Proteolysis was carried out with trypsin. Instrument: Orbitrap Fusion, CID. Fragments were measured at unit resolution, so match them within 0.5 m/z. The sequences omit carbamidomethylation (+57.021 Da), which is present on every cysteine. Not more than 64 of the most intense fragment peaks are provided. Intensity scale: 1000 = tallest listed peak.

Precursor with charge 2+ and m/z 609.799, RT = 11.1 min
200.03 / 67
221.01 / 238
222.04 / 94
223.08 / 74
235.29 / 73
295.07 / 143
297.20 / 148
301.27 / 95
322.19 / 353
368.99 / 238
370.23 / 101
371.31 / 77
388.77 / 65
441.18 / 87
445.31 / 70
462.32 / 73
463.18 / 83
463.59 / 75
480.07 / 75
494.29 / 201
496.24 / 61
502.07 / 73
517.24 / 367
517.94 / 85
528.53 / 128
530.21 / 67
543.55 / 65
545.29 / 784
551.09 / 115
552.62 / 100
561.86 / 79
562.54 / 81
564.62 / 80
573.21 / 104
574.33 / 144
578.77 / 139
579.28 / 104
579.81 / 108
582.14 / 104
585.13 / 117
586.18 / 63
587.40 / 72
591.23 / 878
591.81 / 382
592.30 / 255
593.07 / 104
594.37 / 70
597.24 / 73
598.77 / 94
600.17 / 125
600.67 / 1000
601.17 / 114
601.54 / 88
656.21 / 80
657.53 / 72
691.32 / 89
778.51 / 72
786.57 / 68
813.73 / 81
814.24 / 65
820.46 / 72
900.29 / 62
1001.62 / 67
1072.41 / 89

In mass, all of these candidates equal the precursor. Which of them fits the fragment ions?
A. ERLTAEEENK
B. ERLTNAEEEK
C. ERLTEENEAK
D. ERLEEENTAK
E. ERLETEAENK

Choice D (ERLEEENTAK). Matched b and y ion counts: 4 for A, 4 for B, 4 for C, 10 for D and 6 for E.

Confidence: confident, 99%
Fragment ions: 200.03 y2-H2O | 301.27 y3-H2O | 545.29 y9++ | 600.67 precursor-H2O++ | 691.32 y6 | 820.46 y7 | 900.29 b7 | 1001.62 b8 | 1072.41 b9